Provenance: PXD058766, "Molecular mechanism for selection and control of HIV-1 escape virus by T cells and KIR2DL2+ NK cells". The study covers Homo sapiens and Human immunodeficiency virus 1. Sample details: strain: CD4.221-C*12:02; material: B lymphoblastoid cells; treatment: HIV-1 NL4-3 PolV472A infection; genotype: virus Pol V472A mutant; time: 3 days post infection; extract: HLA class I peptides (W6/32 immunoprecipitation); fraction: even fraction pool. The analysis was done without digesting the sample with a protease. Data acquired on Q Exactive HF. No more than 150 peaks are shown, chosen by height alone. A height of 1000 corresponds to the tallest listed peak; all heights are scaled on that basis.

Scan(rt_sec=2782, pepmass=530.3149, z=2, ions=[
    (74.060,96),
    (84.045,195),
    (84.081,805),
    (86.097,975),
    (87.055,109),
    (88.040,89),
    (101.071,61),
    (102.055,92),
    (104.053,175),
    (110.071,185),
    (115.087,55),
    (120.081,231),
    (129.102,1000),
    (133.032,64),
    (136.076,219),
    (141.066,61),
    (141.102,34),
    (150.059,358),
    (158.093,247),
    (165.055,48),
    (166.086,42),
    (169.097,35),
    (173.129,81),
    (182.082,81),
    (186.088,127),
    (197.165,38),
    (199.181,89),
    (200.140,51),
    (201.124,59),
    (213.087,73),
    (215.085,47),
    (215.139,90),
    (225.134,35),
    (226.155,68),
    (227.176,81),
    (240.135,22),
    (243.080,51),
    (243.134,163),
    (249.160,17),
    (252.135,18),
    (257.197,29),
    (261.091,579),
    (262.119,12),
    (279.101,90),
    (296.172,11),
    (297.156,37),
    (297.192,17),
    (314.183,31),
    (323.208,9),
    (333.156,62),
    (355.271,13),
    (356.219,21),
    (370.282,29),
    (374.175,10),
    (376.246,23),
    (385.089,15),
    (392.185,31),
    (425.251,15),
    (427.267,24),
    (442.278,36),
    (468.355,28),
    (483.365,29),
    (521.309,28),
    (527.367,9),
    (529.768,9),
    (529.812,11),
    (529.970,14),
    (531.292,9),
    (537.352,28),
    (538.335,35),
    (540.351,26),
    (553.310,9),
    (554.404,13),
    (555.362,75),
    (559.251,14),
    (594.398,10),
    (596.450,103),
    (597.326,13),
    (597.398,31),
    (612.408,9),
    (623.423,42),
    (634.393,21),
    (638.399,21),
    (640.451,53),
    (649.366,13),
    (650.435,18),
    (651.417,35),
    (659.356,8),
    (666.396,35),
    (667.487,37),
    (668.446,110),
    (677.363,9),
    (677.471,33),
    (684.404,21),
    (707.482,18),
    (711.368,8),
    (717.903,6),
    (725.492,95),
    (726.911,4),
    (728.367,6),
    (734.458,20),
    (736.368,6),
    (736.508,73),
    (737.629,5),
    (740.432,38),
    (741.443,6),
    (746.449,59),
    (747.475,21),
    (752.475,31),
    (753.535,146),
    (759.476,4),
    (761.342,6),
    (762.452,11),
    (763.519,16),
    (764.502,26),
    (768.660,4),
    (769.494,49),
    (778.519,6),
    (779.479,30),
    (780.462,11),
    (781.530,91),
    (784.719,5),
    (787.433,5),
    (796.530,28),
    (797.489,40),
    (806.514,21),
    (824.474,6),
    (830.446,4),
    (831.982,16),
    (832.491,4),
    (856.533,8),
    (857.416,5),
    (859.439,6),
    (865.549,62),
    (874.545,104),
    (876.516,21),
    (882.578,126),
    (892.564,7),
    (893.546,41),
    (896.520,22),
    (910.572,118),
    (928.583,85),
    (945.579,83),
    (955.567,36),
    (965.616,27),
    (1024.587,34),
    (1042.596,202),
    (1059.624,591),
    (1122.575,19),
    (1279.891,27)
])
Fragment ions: y1 +M = 150.06, y2 +E = 279.10, y3 +L = 392.19, y6 +KIL = 746.45, y7 +K = 874.55, y8 +A = 945.58, b2 +NA = 186.09, b3 +K = 314.18, b4 +K = 442.28, b5 +I = 555.36, b6 +L = 668.45, b7 +L = 781.53, b8 +E = 910.57, y2-H2O = 261.09, y3-H2O = 374.18, y7-H2O = 856.53, b3-H2O = 296.17, b3-NH3 = 297.16, b4-NH3 = 425.25, b5-H2O = 537.35, b5-NH3 = 538.34, b6-H2O = 650.44, b6-NH3 = 651.42, b7-H2O = 763.52, b7-NH3 = 764.50, b8-H2O = 892.56, b8-NH3 = 893.55, a1 = 87.06, a2 = 158.09, a5 = 527.37, a6 = 640.45, a7 = 753.54, a8 = 882.58, prec-H2O++ = 521.31, prec = 1059.62, internal KIL = 355.27, internal LLE = 356.22, internal KKI = 370.28, internal KILL = 468.36, internal KKIL = 483.37, imm(E-H2O) = 84.05, imm(K-NH3) = 84.08, imm(L/I) = 86.10, imm(E) = 102.06, imm(M) = 104.05
Assignment: NAKKILLEM
Match confidence: high
Competing matches: none
Modified residues: none
Molecular formula: C47H86N12O13S
Monoisotopic mass: 1058.6158 Da
Precursor neutral mass: 1058.615 Da